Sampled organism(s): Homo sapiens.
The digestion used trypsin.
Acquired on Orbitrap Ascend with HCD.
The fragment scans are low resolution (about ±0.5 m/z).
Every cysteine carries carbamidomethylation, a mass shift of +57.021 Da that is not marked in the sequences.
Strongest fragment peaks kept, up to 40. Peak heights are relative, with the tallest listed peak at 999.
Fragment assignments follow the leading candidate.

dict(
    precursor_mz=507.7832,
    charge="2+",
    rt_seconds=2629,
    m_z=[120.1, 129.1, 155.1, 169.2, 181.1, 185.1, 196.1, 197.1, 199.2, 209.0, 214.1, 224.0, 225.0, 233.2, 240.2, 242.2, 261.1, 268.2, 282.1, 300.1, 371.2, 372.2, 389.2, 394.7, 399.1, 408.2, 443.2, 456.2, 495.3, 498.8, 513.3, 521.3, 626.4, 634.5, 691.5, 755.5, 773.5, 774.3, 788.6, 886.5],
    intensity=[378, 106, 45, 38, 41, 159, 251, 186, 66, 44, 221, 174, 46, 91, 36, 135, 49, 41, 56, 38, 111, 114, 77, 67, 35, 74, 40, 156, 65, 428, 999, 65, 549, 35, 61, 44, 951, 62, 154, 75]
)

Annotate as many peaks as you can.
[(185.1, "y1 +R(+10.01)"), (300.1, "y2 +D"), (399.1, "y3 +V"), (456.2, "y4 +G"), (513.3, "y5 +G"), (626.4, "y6 +L"), (773.5, "y7 +F"), (886.5, "y8 +L"), (242.2, "b2 +QL"), (389.2, "b3 +F"), (282.1, "y2-H2O"), (495.3, "y5-H2O"), (755.5, "y7-H2O"), (224.0, "b2-H2O"), (371.2, "b3-H2O"), (372.2, "b3-NH3"), (214.1, "a2"), (498.8, "prec-H2O++"), (120.1, "imm F")]

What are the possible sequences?
QLFLGGVDR(+10.01)
Probability: 0.99
Lower-ranked matches: n/a